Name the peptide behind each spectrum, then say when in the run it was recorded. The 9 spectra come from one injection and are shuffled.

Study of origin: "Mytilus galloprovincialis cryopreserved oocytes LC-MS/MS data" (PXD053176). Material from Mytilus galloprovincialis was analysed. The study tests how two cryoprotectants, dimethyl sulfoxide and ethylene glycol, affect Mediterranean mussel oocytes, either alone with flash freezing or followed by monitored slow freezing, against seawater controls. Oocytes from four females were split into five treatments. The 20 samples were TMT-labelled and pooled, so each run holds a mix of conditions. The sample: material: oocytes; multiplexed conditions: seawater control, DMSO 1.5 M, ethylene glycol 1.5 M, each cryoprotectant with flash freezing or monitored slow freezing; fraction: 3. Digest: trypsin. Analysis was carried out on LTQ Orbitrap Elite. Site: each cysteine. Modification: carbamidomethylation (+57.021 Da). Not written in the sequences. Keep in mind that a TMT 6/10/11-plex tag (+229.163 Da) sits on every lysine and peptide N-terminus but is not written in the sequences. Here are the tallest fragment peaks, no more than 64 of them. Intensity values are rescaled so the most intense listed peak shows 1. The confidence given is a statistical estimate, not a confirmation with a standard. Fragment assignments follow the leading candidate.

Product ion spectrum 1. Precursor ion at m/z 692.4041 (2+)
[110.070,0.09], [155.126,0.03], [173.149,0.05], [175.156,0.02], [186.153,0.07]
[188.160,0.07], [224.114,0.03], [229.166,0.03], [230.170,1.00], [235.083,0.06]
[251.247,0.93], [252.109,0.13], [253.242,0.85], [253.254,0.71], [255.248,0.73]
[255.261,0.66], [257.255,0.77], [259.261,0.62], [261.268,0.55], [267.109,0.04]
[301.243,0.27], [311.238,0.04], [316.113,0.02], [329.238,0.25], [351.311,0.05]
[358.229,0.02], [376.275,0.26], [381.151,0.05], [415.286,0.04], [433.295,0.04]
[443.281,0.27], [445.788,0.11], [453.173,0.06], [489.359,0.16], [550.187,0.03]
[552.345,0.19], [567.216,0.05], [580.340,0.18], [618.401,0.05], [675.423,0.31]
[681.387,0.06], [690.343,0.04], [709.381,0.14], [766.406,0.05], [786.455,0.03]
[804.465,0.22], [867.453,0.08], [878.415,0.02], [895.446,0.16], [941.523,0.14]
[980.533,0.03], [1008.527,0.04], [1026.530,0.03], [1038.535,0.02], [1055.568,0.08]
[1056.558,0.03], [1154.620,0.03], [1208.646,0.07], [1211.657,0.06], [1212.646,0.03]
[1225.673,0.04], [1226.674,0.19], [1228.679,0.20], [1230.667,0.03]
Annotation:
  376.275 y1
  489.359 y2
  618.401 y3
  675.423 y4
  804.465 y5
  941.523 y6
  1055.568 y7
  329.238 b1
  443.281 b2
  580.340 b3
  709.381 b4
  766.406 b5
  895.446 b6
  1008.527 b7
  786.455 y5-H2O
  1038.535 y7-NH3
  878.415 b6-NH3
  301.243 a1
  415.286 a2
  552.345 a3
  681.387 a4
  867.453 a6
  980.533 a7
  316.113 EGE internal
  381.151 NHE internal
  453.173 HEGE internal
  110.070 Imm-H
  230.170 cleaved tag
Leading candidate: VNHEGEIK (almost certain, 99%)
tR = 57.8 min

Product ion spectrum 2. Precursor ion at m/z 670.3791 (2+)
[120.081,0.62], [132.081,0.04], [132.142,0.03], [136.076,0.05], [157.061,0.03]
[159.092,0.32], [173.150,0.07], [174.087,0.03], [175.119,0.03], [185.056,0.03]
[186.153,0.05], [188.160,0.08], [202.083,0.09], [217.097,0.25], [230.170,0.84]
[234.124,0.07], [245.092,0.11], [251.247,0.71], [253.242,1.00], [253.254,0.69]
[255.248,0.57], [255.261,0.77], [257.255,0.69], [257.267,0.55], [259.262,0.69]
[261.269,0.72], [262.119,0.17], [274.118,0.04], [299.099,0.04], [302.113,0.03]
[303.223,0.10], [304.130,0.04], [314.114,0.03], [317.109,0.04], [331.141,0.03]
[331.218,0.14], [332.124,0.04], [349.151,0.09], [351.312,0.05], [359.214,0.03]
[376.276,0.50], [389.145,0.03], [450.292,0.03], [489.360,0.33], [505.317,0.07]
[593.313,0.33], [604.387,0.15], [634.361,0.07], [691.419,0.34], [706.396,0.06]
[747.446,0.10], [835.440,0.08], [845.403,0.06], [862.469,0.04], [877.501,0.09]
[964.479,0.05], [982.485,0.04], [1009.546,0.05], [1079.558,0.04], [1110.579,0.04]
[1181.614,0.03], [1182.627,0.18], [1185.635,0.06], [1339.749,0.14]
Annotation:
  376.276 y1
  505.317 y2
  634.361 y3
  747.446 y4
  862.469 y5
  1009.546 y6
  331.218 b1
  593.313 b3
  706.396 b4
  835.440 b5
  964.479 b6
  303.223 a1
  450.292 a2
  1339.749 prec
  120.081 Imm-F
  230.170 cleaved tag
Leading candidate: TFDLEEK (almost certain, 99%)
tR = 109.7 min

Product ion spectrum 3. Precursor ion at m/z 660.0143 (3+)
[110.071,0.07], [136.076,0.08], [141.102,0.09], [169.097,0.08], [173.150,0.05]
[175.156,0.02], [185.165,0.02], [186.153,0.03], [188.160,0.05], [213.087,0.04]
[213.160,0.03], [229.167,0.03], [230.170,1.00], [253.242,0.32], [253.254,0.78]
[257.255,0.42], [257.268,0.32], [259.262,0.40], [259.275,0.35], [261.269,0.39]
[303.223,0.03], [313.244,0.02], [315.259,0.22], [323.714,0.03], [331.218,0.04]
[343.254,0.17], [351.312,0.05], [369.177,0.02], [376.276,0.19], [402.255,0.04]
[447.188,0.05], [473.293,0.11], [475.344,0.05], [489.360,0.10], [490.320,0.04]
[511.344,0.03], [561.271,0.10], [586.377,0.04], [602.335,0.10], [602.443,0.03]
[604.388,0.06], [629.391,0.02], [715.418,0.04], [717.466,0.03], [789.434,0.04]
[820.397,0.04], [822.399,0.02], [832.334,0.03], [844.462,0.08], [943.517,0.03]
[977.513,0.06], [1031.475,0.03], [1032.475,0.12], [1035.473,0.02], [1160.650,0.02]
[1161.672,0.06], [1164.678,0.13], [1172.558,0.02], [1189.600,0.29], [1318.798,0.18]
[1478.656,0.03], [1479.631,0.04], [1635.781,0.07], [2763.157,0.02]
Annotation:
  376.276 y1
  490.320 y2
  323.714 y3(2+)
  977.513 y6
  1189.600 y8
  1635.781 y12
  343.254 b1
  511.344 b3
  789.434 b5
  473.293 y2-NH3
  629.391 y3-NH3
  315.259 a1
  136.076 Imm-Y
  230.170 cleaved tag
Leading candidate: IPAYDPDESDRNK (almost certain, 99%)
Further peaks fit a co-eluting peptide: TAAEIEVK [z=2] - b2 402.255, y2 475.344, b4 602.335, y3 604.388, b5 715.418, y4 717.466, b6 844.462
tR = 90.2 min

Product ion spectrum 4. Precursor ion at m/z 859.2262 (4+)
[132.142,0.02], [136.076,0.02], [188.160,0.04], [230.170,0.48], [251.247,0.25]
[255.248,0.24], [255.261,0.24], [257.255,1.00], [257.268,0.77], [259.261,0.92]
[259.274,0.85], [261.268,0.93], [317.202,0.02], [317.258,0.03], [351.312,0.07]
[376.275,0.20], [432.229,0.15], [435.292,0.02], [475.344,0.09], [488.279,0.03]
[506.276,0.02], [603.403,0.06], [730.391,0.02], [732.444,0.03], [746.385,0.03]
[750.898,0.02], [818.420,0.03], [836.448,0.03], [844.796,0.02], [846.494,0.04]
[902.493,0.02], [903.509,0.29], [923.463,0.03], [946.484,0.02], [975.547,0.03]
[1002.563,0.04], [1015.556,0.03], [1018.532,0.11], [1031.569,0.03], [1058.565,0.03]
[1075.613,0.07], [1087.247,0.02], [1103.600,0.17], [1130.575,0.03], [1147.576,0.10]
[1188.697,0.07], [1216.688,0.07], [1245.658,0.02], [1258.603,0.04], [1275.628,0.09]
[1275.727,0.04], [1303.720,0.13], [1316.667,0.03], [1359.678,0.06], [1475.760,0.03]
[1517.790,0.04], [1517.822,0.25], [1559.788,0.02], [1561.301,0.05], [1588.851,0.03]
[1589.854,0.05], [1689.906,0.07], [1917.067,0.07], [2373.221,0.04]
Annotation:
  376.275 y1
  475.344 y2
  603.403 y3
  732.444 y4
  903.509 y6
  1917.067 y13
  317.202 b1
  432.229 b2
  846.494 b4
  975.547 b5
  488.279 b5(2+)
  1103.600 b6
  1216.688 b7
  1303.720 b8
  1517.822 b10
  1588.851 b11
  1689.906 b12
  750.898 b10-NH3(2+)
  836.448 b12-H2O(2+)
  1075.613 a6
  1188.697 a7
  1275.727 a8
  230.170 cleaved tag
  1589.854 b11 iso1
Leading candidate: SDGKEQLSVDATLKQENGNEQVK (almost certain, 99%)
tR = 103.1 min

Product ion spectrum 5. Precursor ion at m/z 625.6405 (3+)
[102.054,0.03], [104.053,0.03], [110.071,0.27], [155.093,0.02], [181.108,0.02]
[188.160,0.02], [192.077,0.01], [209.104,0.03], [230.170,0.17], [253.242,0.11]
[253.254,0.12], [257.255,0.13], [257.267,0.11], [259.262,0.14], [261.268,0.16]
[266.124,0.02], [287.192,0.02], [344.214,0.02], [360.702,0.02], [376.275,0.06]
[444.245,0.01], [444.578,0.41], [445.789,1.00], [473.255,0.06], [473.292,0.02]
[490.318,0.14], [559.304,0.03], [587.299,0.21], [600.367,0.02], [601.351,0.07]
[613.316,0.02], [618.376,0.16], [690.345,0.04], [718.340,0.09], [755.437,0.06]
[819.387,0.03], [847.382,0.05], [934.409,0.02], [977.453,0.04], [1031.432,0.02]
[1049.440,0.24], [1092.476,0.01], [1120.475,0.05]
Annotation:
  376.275 y1
  490.318 y2
  618.376 y3
  755.437 y4
  287.192 b1
  344.214 b2
  473.255 b3
  587.299 b4
  718.340 b5
  847.382 b6
  934.409 b7
  1049.440 b8
  1120.475 b9
  473.292 y2-NH3
  600.367 y3-H2O
  601.351 y3-NH3
  1031.432 b8-H2O
  559.304 a4
  690.345 a5
  819.387 a6
  1092.476 a9
  102.054 Imm-E
  104.053 Imm-M
  110.071 Imm-H
  230.170 cleaved tag
Leading candidate: GGENMESDAHQNK (almost certain, 99%)
tR = 51.7 min

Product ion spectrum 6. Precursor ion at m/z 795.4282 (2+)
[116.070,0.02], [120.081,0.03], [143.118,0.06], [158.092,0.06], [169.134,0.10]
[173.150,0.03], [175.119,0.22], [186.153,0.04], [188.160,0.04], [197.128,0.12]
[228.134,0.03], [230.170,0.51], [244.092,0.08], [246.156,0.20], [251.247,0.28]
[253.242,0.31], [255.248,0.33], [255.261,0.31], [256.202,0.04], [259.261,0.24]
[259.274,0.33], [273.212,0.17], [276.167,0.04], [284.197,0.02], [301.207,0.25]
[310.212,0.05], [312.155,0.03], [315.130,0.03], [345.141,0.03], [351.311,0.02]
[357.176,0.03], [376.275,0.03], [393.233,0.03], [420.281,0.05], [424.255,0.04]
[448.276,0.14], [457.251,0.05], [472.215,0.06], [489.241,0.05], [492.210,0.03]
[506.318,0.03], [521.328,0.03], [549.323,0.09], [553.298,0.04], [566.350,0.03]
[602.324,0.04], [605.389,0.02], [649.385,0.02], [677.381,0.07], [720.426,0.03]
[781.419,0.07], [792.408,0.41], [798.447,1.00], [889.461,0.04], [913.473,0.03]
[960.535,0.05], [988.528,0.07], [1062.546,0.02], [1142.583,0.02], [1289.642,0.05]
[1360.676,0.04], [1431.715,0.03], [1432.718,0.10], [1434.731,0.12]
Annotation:
  175.119 y1
  246.156 y2
  489.241 y4
  602.324 y5
  798.447 y7
  913.473 y8
  1142.583 y10
  1289.642 y11
  301.207 b1
  448.276 b2
  549.323 b3
  677.381 b4
  792.408 b5
  889.461 b6
  988.528 b7
  158.092 y1-NH3
  472.215 y4-NH3
  781.419 y7-NH3
  273.212 a1
  420.281 a2
  521.328 a3
  649.385 a4
  960.535 a7
  169.134 PV-CO internal
  197.128 PV internal
  228.134 IN internal
  244.092 QD internal
  310.212 PVI internal
  312.155 DPV internal
  315.130 NEA internal
  345.141 TQD internal
  357.176 INE internal
  424.255 PVIN internal
  492.210 FTQD internal
  553.298 PVINE internal
  120.081 Imm-F
  230.170 cleaved tag
Leading candidate: AFTQDPVINEAR (almost certain, 99%)
tR = 102.4 min

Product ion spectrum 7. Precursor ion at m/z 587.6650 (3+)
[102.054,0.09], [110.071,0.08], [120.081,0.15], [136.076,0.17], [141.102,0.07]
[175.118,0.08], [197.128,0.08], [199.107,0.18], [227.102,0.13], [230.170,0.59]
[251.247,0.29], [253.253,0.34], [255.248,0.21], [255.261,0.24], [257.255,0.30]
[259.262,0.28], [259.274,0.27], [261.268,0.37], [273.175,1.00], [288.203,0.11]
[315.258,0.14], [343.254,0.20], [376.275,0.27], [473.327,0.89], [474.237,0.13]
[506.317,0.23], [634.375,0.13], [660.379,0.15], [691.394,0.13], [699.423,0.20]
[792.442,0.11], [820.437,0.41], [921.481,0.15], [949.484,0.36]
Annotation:
  376.275 y1
  473.327 y2
  699.423 y4
  343.254 b1
  506.317 b2
  634.375 b3
  691.394 b4
  820.437 b5
  949.484 b6
  315.258 a1
  792.442 a5
  921.481 a6
  102.054 Imm-E
  136.076 Imm-Y
  230.170 cleaved tag
Leading candidate: IYQGEELPEPK (almost certain, 99%)
tR = 113.4 min

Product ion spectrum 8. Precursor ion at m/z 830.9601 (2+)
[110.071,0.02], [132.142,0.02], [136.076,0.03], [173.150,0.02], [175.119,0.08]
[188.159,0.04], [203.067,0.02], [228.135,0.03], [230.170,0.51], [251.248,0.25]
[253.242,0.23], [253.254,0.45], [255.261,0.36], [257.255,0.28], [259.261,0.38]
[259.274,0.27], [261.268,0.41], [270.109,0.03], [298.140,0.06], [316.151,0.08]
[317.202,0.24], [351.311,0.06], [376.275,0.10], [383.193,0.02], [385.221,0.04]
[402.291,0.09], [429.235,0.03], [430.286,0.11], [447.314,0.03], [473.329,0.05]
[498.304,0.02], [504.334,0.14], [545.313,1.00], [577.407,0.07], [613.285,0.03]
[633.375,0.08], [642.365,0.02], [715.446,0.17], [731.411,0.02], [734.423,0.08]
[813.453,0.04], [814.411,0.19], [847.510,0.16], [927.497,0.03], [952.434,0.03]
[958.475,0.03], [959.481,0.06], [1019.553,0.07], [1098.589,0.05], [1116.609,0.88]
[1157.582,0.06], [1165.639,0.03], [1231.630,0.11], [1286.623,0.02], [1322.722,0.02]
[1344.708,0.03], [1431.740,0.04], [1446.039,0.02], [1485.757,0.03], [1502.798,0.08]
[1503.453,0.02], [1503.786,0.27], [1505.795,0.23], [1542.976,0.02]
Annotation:
  376.275 y1
  504.334 y2
  633.375 y3
  734.423 y4
  847.510 y5
  1019.553 y7
  1116.609 y8
  1231.630 y9
  1344.708 y10
  317.202 b1
  430.286 b2
  545.313 b3
  642.365 b4
  814.411 b6
  927.497 b7
  1157.582 b9
  1098.589 y8-H2O
  402.291 a2
  270.109 DPG internal
  383.193 IDPG internal
  613.285 PGDLTE internal
  230.170 cleaved tag
Leading candidate: SIDPGDLTEQK (almost certain, 99%)
tR = 108.9 min

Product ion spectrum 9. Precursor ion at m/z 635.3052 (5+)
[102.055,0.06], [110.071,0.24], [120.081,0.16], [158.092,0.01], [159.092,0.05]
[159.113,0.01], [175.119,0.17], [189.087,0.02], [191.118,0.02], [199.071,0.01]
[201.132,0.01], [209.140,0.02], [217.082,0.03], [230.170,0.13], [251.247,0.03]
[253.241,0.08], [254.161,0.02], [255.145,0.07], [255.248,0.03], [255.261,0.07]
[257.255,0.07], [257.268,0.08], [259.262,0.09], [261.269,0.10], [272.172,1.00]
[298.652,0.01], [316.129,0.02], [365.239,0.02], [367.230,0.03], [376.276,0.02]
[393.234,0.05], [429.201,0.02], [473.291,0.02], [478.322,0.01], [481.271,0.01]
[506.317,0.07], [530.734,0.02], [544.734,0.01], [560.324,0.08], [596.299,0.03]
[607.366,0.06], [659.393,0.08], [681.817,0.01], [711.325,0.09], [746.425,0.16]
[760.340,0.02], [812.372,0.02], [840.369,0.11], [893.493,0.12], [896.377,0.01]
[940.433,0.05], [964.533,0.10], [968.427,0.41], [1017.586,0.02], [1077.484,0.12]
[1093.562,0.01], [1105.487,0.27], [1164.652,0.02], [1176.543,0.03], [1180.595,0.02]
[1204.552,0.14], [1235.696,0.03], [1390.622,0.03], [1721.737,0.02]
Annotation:
  175.119 y1
  272.172 y2
  1017.586 y7
  1164.652 y8
  1235.696 y9
  367.230 b1
  481.271 b2
  596.299 b3
  298.652 b3(2+)
  711.325 b4
  840.369 b5
  968.427 b6
  1105.487 b7
  1204.552 b8
  1390.622 b9
  760.340 b10(2+)
  1721.737 b12
  158.092 y1-NH3
  254.161 y2-H2O
  255.145 y2-NH3
  544.734 b7-NH3(2+)
  896.377 b13-NH3(2+)
  812.372 a5
  940.433 a6
  1077.484 a7
  189.087 ES-CO internal
  199.071 ES-H2O internal
  217.082 ES internal
  316.129 WE internal
  473.291 KD internal
  560.324 SKD internal
  659.393 VSKD internal
  102.055 Imm-E
  110.071 Imm-H
  120.081 Imm-F
  159.092 Imm-W
  230.170 cleaved tag
Leading candidate: HNDDEQHVWESDSEAFSVSKDPR (almost certain, 99%)
tR = 97.4 min